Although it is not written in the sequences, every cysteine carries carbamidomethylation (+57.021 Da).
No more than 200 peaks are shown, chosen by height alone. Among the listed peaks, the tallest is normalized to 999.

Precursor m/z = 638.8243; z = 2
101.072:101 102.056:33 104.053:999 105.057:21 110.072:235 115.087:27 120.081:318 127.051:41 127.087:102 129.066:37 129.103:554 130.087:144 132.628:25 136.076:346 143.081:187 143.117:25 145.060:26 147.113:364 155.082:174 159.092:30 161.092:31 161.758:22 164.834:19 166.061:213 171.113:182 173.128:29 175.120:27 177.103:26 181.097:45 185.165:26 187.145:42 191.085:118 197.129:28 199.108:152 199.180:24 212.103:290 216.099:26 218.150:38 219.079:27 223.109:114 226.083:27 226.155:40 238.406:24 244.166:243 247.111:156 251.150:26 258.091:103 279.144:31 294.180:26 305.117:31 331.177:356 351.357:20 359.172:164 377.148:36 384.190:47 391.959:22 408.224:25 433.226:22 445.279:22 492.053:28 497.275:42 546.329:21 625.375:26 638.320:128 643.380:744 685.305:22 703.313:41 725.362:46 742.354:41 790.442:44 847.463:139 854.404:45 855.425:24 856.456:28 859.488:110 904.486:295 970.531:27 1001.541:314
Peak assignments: 147.113: y1 +K, 445.279: y5, 546.329: y6 +T, 643.380: y7 +P, 790.442: y8 +F, 847.463: y9 +G, 904.486: y10 +G, 1001.541: y11 +P, 145.060: b2 +GS, 129.103: y1-H2O, 130.087: y1-NH3, 625.375: y7-H2O, 127.051: b2-H2O, 258.091: b3-H2O, 101.072: int(GA-CO), 127.087: int(PG-CO), 129.066: int(GA), 155.082: int(PG), 171.113: int(PT-CO), 181.097: int(PT-H2O), 191.085: int(SM-CO), 199.108: int(PT), 212.103: int(PGG), 216.099: int(TGG), 219.079: int(SM), 359.172: int(PGGF), 384.190: int(PTGGA), 497.275: int(PTGGAI), 104.053: immonium M, 120.081: immonium F, 105.057: immonium M 13C
Assignment: GSMPGGFPTGGAIK
How sure: confident
Calculated monoisotopic mass: 1275.6282 Da
Mass error: +4.6 ppm
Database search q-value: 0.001
Source protein: Uncharacterized protein (SMACR_03071, A0A8S8ZSQ3)
Precursor neutral mass: 1275.634 Da
Residues the ladder does not order: G1-S2, G10-I13

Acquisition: The sample was taken from Sordaria macrospora. The digesting enzyme was trypsin. The experiment used Q Exactive HF as its mass spectrometer. Peaks come from MaxQuant's processed lists, in which most multiply charged fragments are given as 1+.